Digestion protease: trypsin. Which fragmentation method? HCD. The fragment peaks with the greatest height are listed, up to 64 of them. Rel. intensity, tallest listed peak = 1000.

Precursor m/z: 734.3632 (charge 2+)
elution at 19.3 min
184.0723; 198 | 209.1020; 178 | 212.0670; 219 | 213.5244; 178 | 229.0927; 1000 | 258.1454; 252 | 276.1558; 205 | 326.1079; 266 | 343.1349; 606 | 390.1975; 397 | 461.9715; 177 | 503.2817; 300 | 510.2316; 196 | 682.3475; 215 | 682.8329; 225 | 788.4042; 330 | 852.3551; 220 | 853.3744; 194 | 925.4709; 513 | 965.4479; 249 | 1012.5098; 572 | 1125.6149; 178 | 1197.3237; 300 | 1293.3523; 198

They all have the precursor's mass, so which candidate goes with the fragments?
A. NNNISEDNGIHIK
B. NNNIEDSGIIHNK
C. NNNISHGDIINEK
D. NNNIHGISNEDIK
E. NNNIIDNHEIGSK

NNNISHGDIINEK, labeled C. b and y ions matched in the spectrum: 4 for A, 3 for B, 10 for C, 3 for D and 3 for E.

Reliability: 0.99
Ion assignments: 212.0670 [b2-NH3], 229.0927 [b2], 258.1454 [y2-H2O], 276.1558 [y2], 326.1079 [b3-NH3], 343.1349 [b3], 390.1975 [y3], 503.2817 [y4], 788.4042 [y7], 852.3551 [b8], 925.4709 [y8], 965.4479 [b9], 1012.5098 [y9]